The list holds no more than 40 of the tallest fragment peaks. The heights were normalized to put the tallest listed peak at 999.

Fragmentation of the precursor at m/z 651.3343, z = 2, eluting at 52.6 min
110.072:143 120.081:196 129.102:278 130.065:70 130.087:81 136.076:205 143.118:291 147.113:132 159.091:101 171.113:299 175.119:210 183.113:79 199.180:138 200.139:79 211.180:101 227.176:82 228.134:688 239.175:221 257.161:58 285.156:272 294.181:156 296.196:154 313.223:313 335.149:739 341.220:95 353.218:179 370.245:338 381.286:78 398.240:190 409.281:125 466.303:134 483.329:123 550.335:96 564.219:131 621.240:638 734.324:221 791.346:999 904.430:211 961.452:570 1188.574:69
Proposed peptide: LGGLGLGLGGGDC[+57.0215]R
Reliability: secure
Other contenders: n/a
PTMs: carbamidomethylation on C13
Formula: C53H92N18O18S
Mass error: -1.3 ppm
Intensity explained: 69%
Backbone bonds with an ion: 11 of 13
Protein: Aflatoxin B1 aldehyde reductase member 2 (AKR7A2, O43488)
Residues: 86-99
Order not shown by the fragments: G10-D12
Annotated peaks:
110.072 143 unassigned
120.081 196 unassigned
129.102 278 unassigned
130.065 70 unassigned
130.087 81 unassigned
136.076 205 unassigned
143.118 291 a2
147.113 132 unassigned
159.091 101 unassigned
171.113 299 b2
175.119 210 y1
183.113 79 unassigned
199.180 138 unassigned
200.139 79 a3
211.180 101 unassigned
227.176 82 unassigned
228.134 688 b3
239.175 221 unassigned
257.161 58 unassigned
285.156 272 int(GGLG)
294.181 156 unassigned
296.196 154 unassigned
313.223 313 a4
335.149 739 y2
341.220 95 b4
353.218 179 unassigned
370.245 338 a5
381.286 78 unassigned
398.240 190 b5
409.281 125 unassigned
466.303 134 unassigned
483.329 123 unassigned
550.335 96 b7-H2O
564.219 131 y5
621.240 638 y6
734.324 221 y7
791.346 999 y8
904.430 211 y9
961.452 570 y10
1188.574 69 y13

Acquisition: The sample under study is from Homo sapiens. For these spectra the fragmentation method was HCD.